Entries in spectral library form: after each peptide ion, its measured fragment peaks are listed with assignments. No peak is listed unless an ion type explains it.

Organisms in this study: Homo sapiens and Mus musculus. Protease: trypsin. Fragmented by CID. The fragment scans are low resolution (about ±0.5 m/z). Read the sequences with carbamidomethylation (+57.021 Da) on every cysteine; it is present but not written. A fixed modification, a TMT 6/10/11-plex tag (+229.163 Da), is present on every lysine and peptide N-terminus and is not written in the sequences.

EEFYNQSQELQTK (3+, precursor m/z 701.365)
376.3:52 [y1]
377.2:7 [y1 isotope]
477.3:54 [y2]
478.2:13 [y2 isotope]
564.3:7 [b7++]
605.5:52 [y3]
606.5:8 [y3 isotope]
628.7:7 [b8++]
684.3:20 [b9-H2O++ or b9-NH3++]
692.7:41 [b9++]
749.4:46 [b10++]
798.3:8 [b4]
799.3:8 [y11-NH3++ or y11-H2O++]
813.6:17 [b11++]
847.4:9 [y5]
855.2:11 [b12-H2O++]
864.2:100 [b12++]
1040.4:11 [b6]
1041.5:6 [b6 isotope]
1384.7:8 [b9]
Estimated probability: 99%

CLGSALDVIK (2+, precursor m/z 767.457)
376.3:40 [y1]
390.1:35 [b1]
489.4:33 [y2]
503.3:22 [b2]
560.4:14 [b3]
588.4:100 [y3]
647.2:15 [b4]
690.4:13 [a5]
703.5:29 [y4]
758.4:75 [parent-H2O++]
831.4:13 [b6]
887.6:17 [y6]
1031.6:30 [y8]
1158.5:25 [b9]
Estimated probability: 99%

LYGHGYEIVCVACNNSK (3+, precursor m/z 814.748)
376.2:10 [y1]
463.3:20 [y2]
525.4:35 [b7++]
577.4:19 [y3]
581.8:41 [b8++]
591.5:8 [y8++]
631.6:62 [b9++]
691.4:25 [y4]
692.5:7 [y4 isotope]
697.4:10 [y10++]
711.5:72 [b10++]
761.1:66 [b11++]
796.7:100 [b12++]
834.3:10 [y5-NH3 or y12-H2O++]
851.4:43 [y5]
852.4:14 [y5 isotope]
876.7:20 [b13++]
905.4:9 [y6-NH3]
922.5:54 [y6]
923.6:16 [y6 isotope]
933.5:22 [b14++]
990.4:18 [b15++]
1021.5:16 [y7]
1034.2:19 [b16++]
1162.6:8 [b8]
1164.5:10 [y8-NH3]
1181.6:23 [y8]
1182.6:9 [y8 isotope]
1261.8:10 [b9]
1263.5:8 [y9-NH3]
Estimated probability: 99%